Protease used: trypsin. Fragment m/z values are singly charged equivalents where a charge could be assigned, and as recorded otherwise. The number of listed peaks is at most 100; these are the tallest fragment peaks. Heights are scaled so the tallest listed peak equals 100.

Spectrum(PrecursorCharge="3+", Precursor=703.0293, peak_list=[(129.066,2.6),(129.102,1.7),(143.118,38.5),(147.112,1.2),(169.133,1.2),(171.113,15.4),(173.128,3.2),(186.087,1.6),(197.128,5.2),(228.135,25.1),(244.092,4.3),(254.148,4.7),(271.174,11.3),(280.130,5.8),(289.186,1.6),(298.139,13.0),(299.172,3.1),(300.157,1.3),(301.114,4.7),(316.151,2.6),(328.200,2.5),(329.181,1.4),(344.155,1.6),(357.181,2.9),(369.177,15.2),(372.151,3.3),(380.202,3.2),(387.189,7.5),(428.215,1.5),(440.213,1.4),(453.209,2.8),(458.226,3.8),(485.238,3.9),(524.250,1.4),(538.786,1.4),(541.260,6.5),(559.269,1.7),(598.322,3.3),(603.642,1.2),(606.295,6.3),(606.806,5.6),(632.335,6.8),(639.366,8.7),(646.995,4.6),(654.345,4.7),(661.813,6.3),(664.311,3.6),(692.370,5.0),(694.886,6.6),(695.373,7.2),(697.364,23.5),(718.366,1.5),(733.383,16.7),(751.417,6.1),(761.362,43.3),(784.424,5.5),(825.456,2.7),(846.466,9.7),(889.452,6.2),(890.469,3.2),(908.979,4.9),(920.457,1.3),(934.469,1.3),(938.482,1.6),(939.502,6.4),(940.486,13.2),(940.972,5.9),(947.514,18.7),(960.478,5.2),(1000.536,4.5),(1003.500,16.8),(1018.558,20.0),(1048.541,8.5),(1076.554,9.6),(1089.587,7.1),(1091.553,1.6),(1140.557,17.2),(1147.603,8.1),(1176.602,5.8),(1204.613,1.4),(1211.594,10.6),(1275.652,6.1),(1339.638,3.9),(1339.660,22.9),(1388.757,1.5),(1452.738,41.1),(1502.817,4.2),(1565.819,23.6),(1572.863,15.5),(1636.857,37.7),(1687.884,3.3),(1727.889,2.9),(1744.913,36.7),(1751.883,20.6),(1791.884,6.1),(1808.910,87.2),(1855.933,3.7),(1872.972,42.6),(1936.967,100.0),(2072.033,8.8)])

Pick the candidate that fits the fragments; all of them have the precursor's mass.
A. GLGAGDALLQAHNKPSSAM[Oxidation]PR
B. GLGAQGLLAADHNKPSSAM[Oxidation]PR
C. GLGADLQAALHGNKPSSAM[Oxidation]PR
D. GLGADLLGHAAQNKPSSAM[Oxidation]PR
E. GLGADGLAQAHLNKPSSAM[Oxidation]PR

Best fit: A
A count of matched b and y ions gives 18 for A, 11 for B, 11 for C, 10 for D and 12 for E.

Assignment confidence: 99%
Explained peaks: int(GA) (129.066), a2+ (143.118), b2+ (171.113), int(GAG) (186.087), b3+ (228.135), int(AGD) (244.092), a4+ (271.174), b4+ (299.172), int(DAL) (300.157), int(GAGD) (301.114), int(HNK) (380.202), b6-H2O+ (453.209), b7-H2O+ (524.250), y5-H2O+ (559.269), y11++ (606.295), y12-NH3++ (661.813), y6+ (664.311), y7-CH4SO+ (697.364), y13-NH3++ (718.366), y7+ (761.362), y8-CH4SO+ (825.456), y8+ (889.452), y9-CH4SO+ (939.502), y18++ (940.486), y19-NH3++ (960.478), y9+ (1003.500), y10-CH4SO+ (1076.554), y10+ (1140.557), y11-CH4SO+ (1147.603), y11+ (1211.594), y12-CH4SO+ (1275.652), y12+ (1339.660), y13+ (1452.738), y14+ (1565.819), y15-CH4SO+ (1572.863), y15+ (1636.857), y16-CH4SO+ (1687.884), y17-CH4SO+ (1744.913), y16+ (1751.883), y17-NH3+ (1791.884), y17+ (1808.910), y19-CH4SO+ (1872.972), y19+ (1936.967)